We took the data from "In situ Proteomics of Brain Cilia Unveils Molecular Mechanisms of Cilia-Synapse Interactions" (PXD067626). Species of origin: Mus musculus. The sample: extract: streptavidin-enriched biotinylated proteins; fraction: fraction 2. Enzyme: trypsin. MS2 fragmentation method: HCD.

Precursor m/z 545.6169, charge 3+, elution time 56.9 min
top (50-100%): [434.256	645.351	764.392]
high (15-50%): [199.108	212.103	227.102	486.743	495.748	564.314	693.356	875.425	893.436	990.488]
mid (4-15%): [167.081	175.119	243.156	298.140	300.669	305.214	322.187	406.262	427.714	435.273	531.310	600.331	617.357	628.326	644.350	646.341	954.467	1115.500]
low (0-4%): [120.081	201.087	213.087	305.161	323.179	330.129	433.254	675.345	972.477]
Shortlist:
* (+304.21)-EPNPEAEELFR (prob. 99%)
Explained intensity: 91% | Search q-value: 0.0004 | From protein: Ryanodine receptor 2 (Ryr2, E9Q401) | Protein positions: 3386-3396 | Species: Mus musculus | Measured neutral mass: 1633.829 Da | Order taken from the database: none
Interpreted peaks:
120.081: imm. F
175.119: y1
199.108: internal PE-CO
201.087: internal EA
212.103: internal PN
227.102: internal PE
298.140: internal PEA
305.161: y2-NH3
305.214: intact tag
322.187: y2
330.129: internal EAE
406.262: a1
434.256: b1
435.273: y3
486.743: y8-H2O(2+)
495.748: y8(2+)
531.310: b2
564.314: y4
617.357: a3
628.326: b3-NH3
645.351: b3
675.345: y5-H2O
693.356: y5
764.392: y6
875.425: y7-H2O
893.436: y7
972.477: y8-H2O
990.488: y8